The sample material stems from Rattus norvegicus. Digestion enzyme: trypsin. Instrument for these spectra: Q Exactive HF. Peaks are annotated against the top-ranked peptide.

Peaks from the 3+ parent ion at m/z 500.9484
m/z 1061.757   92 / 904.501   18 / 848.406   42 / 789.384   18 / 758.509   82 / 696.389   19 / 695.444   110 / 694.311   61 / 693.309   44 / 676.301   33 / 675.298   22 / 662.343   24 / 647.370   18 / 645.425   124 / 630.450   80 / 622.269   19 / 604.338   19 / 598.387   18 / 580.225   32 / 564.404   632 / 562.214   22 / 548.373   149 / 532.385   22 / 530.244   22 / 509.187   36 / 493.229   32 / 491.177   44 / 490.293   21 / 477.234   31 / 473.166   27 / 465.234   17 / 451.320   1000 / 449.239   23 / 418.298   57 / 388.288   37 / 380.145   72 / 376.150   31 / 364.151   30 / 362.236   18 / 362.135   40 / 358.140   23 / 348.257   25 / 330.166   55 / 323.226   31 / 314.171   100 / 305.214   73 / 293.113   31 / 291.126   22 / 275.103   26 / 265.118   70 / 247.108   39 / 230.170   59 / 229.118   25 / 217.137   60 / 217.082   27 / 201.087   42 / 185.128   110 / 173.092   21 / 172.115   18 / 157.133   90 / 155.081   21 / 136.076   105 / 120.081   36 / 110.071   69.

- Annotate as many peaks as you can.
  y(1) +K[TMTpro] at 451.32, y(2) +L at 564.40, y(3) +M at 695.44, b(2) +LA at 185.13, b(3) +E at 314.17, b(4) +Y at 477.23, b(6) +TD at 693.31, b(6)-H2O at 675.30, a(2) at 157.13, a(4) at 449.24, internal-AE-CO at 173.09, internal-AE at 201.09, internal-TD at 217.08, internal-DL at 229.12, internal-YT-H2O at 247.11, internal-YT at 265.12, internal-EY-H2O at 275.10, internal-EY at 293.11, internal-TDL at 330.17, internal-YTD-H2O at 362.14, internal-AEY at 364.15, internal-YTD at 380.15, internal-YTDL at 493.23, internal-EYTD at 509.19, immonium Y at 136.08, whole tag at 305.21

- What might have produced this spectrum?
  1) LAEYTDLMLK[TMTpro], almost certain

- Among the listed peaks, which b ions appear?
  b2, b3, b4 and b6.

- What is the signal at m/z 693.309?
  The signal at m/z 693.309 is annotated b(6): the first 6 residues (LAEYTD), charge 1+.

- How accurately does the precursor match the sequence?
  Theoretical m/z 500.9483; mass error +0.2 ppm.

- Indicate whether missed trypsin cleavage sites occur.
  The peptide contains none.